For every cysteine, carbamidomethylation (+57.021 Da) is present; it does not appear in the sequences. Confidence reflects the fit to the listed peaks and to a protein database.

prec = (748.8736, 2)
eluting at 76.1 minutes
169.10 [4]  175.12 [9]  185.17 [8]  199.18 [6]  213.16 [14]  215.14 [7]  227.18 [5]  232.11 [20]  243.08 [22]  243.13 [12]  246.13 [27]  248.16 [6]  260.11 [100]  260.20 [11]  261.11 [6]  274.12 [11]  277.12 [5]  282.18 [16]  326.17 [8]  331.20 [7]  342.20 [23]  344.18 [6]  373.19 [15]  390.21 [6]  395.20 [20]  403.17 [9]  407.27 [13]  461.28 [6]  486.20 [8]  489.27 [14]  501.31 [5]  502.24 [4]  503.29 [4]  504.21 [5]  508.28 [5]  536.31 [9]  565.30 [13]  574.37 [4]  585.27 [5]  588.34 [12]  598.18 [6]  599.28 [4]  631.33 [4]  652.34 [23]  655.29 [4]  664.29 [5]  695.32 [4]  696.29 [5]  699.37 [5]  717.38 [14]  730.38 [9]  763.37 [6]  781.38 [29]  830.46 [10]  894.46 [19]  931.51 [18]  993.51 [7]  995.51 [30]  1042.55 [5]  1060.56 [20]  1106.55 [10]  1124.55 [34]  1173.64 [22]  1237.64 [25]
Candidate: VCIETIESGIM(+15.99)TK (99%)
Mods: oxidation on M11 | Chemical formula: C62H109N15O23S2 | Theoretical neutral mass: 1495.7262 Da | Explained intensity: 69% | Backbone bonds with an ion: 10 of 12 | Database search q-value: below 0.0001 | Protein match: Isocitrate dehydrogenase [NADP] (692823, Q2F681) | Position in protein: 359-371 | Organism: Bombyx mori | Order taken from the database: V1-C2, T12-K13
Identified fragments: y2 (248.16), y3 (395.20), y4 (508.28), y5 (565.30), y6 (652.34), y7 (781.38), y8 (894.46), y9 (995.51), y10 (1124.55), y11 (1237.64), b2 (260.11), b3 (373.19), b4 (502.24), y3-CH4SO (331.20), y5-CH4SO (501.31), y6-CH4SO (588.34), y7-CH4SO (717.38), y7-H2O (763.37), y8-CH4SO (830.46), y9-CH4SO (931.51), y10-CH4SO (1060.56), y10-H2O (1106.55), y11-CH4SO (1173.64), b5-H2O (585.27), a2 (232.11), int. TI (215.14), int. IE (243.13), int. CI-CO (246.13), int. CI (274.12), int. IET-H2O (326.17), int. IET (344.18), int. CIE (403.17), int. CIET (504.21)

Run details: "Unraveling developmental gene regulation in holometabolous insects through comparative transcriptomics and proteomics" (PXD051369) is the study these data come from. The sample originates from Bombyx mori. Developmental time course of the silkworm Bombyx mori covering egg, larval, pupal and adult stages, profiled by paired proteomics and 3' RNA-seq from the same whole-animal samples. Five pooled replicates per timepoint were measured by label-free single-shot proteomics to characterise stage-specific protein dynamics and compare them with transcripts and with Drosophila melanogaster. Proteolysis was carried out with trypsin. For these measurements the instrument was Orbitrap Exploris 480 and fragmentation was done by HCD.